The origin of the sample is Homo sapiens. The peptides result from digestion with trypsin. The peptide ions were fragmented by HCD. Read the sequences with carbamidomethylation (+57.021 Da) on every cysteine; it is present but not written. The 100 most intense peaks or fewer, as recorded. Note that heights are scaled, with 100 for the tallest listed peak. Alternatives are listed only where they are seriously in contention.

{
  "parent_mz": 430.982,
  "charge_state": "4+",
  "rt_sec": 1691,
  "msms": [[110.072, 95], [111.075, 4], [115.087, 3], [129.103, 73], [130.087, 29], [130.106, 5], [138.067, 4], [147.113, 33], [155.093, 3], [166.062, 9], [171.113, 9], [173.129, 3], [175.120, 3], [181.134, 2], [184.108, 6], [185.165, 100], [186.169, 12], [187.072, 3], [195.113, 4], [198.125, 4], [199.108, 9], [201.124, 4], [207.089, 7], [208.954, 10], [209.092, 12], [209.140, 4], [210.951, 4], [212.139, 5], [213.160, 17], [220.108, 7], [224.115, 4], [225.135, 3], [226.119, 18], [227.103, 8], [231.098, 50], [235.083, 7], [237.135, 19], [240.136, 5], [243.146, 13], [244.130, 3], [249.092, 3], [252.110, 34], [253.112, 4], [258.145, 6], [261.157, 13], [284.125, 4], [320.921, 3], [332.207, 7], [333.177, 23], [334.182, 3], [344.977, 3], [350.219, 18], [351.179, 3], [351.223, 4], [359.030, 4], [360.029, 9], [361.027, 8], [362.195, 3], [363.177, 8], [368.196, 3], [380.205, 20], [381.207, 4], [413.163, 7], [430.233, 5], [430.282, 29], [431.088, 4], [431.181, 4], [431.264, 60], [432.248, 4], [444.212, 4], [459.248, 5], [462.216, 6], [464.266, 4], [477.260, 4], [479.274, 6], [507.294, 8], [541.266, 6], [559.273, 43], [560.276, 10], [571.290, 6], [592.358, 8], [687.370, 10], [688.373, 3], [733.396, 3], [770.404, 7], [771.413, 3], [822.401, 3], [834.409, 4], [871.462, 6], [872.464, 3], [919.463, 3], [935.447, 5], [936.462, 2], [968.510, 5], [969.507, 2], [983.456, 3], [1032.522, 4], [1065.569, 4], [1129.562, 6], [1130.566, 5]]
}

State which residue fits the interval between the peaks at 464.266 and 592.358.
The difference is 128.092, which corresponds to lysine (K), residue mass 128.095.

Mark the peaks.
  147.113 y1 +K
  333.177 y3 +GE
  462.216 y4 +E
  559.273 y5 +P
  687.370 y6 +K
  834.409 y7 +M[Oxidation]
  935.447 y8 +T
  1129.562 y10 +PP
  213.160 b2 +LV
  350.219 b3 +H
  464.266 b4 +N
  592.358 b5 +K
  198.125 b5^3
  129.103 y1-18
  130.087 y1-17
  258.145 y2-18
  444.212 y4-18
  541.266 y5-18
  770.404 y7-64
  968.510 y9-64
  332.207 b3-18
  185.165 a2
  171.113 internal PT-28
  187.072 internal EG
  195.113 internal PP
  199.108 internal PT
  209.092 internal PE-18
  209.140 internal VH-28
  224.115 internal HN-28
  227.103 internal PE
  237.135 internal VH
  243.146 internal NK
  249.092 internal TM[Oxidation]
  252.110 internal HN
  284.125 internal PEG
  351.179 internal VHN
  380.205 internal HNK
  477.260 internal HNKP
  479.274 internal VHNK
  571.290 internal PPTM[Oxidation]K
  110.072 immonium H
  111.075 immonium H iso1
  130.106 y1-18 iso1
  186.169 a2 iso1
  253.112 internal HN iso1
  334.182 y3 iso1
  351.223 b3 iso1
  381.207 internal HNK iso1
  560.276 y5 iso1
  688.373 y6 iso1
  771.413 y7-64 iso1
  969.507 y9-64 iso1
  1130.566 y10 iso1

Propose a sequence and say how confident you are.
LVHNKPPTM[Oxidation]KPEGEK
Certainty: secure, 99%
Runners-up: none

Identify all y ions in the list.
y1, y3, y4, y5, y6, y7, y8 and y10.

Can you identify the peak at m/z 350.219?
For m/z 350.219, the assignment is b3: the first 3 residues (LVH), charge 1+.

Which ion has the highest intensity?
What appears at m/z 185.165 is a2, namely the first 2 residues (LV), charge 1+, minus CO.

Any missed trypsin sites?
There are none.